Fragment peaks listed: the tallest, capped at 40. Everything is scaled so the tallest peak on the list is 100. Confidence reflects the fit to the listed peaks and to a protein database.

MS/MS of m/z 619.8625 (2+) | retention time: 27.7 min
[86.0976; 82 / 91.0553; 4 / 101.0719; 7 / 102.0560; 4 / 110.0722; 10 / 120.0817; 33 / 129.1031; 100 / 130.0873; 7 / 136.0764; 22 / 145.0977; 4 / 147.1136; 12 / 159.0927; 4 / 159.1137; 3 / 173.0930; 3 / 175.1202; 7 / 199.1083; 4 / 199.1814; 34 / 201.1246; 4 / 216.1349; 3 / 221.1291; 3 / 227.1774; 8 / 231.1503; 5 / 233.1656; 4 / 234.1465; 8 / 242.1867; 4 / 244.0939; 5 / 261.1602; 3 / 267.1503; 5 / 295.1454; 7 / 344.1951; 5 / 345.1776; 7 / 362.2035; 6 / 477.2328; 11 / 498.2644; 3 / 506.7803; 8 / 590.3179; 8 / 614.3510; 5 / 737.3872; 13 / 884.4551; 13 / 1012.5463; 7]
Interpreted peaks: 147.1136: y1, 234.1465: y2, 362.2035: y3, 477.2328: y4, 590.3179: y5, 737.3872: y6, 884.4551: y7, 1012.5463: y8, 506.7803: y8++, 227.1774: b2, 129.1031: y1-H2O, 130.0873: y1-NH3, 216.1349: y2-H2O, 344.1951: y3-H2O, 345.1776: y3-NH3, 498.2644: y8-NH3++, 199.1814: a2, 233.1656: internal FI-CO, 242.1867: internal IK, 244.0939: internal DQ, 261.1602: internal FI, 267.1503: internal FF-CO, 295.1454: internal FF, 86.0976: imm L/I, 101.0719: imm Q, 120.0817: imm F
Putative IDs:
1) LIKFFIDQSK - confident, 99%
Mods: none
Formula: C60H95N13O15
Monoisotopic mass: 1237.7071 Da
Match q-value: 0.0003
Protein's organism: Homo sapiens

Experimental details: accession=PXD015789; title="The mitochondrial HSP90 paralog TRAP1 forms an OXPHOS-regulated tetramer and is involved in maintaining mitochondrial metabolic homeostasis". Sample origin: Homo sapiens. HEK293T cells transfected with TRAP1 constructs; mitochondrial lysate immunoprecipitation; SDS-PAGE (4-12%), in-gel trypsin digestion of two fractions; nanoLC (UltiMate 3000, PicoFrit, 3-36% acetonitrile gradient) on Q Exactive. Digested with trypsin. Fragment spectra were generated by HCD and measured on Q Exactive.